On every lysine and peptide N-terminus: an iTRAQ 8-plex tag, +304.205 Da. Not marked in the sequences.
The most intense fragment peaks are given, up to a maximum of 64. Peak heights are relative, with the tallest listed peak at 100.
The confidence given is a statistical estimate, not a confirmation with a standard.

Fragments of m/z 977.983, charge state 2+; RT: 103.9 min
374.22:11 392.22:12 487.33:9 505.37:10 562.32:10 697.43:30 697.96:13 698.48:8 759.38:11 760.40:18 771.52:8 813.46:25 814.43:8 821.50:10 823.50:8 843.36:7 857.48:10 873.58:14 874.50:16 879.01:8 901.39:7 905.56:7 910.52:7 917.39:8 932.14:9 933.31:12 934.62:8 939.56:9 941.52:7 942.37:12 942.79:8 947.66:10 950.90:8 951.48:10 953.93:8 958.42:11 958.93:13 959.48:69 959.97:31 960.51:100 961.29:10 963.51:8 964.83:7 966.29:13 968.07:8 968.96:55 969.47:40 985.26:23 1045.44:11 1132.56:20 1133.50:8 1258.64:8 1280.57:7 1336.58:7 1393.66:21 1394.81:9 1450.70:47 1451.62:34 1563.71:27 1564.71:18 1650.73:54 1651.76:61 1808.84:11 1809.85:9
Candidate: SLGGGFSSGGFSGGSFSR, 0.99
Intensity explained: 34% | Bond coverage: 9 of 17 | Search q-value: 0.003 | Taxon: Homo sapiens | Precursor neutral mass: 1953.951 Da | Specificity: one end was not made by the enzyme | Residues whose order the peaks leave open: G5-F6, G10-F11, S12-R18
Ion assignments: 697.43 (y7) | 901.39 (y9) | 958.42 (y10) | 1045.44 (y11) | 1132.56 (y12) | 1336.58 (y14) | 1393.66 (y15) | 1450.70 (y16) | 1563.71 (y17) | 392.22 (b1) | 505.37 (b2) | 562.32 (b3) | 823.50 (b6) | 910.52 (b7) | 1258.64 (b11) | 941.52 (y10-NH3) | 487.33 (b2-H2O) | 968.96 (precursor-H2O(2+)) | 1133.50 (y12 M+1) | 1394.81 (y15 M+1) | 1451.62 (y16 M+1) | 1564.71 (y17 M+1)

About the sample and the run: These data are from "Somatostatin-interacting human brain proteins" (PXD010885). The sample under study is from Homo sapiens. Sample conditions: material: brain frontal lobe extract; clinical group: non-dementia postmortem; extract: streptavidin affinity capture eluate with biotinylated somatostatin peptide baits; mixed baits: SST28, SST14, SST14Δ7–10 control. For digestion, trypsin was used. Run on Orbitrap Fusion ETD, fragmented with CID. The fragment scans are low resolution (about ±0.5 m/z).